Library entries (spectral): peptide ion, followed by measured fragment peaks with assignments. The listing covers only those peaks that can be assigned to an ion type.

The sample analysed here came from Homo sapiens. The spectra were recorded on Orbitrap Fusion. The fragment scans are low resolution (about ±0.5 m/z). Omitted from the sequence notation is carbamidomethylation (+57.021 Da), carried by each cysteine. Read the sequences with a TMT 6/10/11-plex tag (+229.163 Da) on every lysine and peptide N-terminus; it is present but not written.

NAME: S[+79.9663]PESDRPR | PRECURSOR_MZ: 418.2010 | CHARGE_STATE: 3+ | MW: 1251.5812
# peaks
175.1[88] (y1+),
214.6[271] (y3++),
272.1[99] (y2+ or y4++),
306.7[91] (b4-H3PO4++ or y5-H2O++),
315.7[494] (y5++),
369.1[263] (a1+),
396.3[51] (b2-H3PO4+),
397.0[490] (b1+),
397.9[18] (b1+ M+1),
412.2[548] (parent-H2O+++),
428.7[999] (y7++),
442.1[39] (b6-H3PO4++),
525.2[81] (b3-H3PO4+ or y4-H2O+),
543.2[29] (y4+),
623.2[99] (b3+),
727.3[48] (b5-H3PO4+),
825.2[41] (b5+)
Reliability: 99%